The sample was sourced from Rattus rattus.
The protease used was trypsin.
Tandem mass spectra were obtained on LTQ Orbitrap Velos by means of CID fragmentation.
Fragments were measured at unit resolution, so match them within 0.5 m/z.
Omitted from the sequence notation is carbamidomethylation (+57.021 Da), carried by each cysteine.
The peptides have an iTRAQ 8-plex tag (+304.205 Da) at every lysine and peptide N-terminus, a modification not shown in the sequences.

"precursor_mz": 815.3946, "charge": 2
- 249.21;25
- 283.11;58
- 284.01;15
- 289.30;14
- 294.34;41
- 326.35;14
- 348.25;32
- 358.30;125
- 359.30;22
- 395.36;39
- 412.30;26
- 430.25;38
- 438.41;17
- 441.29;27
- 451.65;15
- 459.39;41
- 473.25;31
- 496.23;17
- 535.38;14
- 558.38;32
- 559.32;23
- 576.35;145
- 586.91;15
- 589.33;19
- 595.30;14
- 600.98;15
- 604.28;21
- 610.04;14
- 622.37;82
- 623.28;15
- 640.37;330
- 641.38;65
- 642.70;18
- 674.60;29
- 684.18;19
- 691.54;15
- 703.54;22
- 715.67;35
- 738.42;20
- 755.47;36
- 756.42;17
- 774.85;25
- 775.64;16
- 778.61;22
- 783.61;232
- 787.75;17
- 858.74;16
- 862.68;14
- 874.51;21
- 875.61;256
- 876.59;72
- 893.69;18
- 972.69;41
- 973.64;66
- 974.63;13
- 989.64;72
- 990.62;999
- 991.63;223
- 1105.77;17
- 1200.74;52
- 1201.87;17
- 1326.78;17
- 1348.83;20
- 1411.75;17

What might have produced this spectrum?
1. RQNGDDPLM[Oxidation]TY | near certain

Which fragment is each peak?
[(283.11, "y2"), (412.30, "y3-H2O"), (430.25, "y3"), (576.35, "y10-H2O²⁺"), (622.37, "y5-H2O"), (623.28, "y5-H2O M+1"), (640.37, "y5"), (641.38, "y5 M+1"), (703.54, "b3"), (755.47, "y6"), (756.42, "y6 M+1"), (875.61, "b5"), (876.59, "b5 M+1"), (972.69, "b6-H2O"), (973.64, "b6-NH3"), (974.63, "b6-NH3 M+1"), (990.62, "b6"), (991.63, "b6 M+1"), (1200.74, "b8"), (1201.87, "b8 M+1")]

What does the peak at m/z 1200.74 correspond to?
m/z 1200.74 is identified as b8, representing the first 8 residues (RQNGDDPL), charge 1+.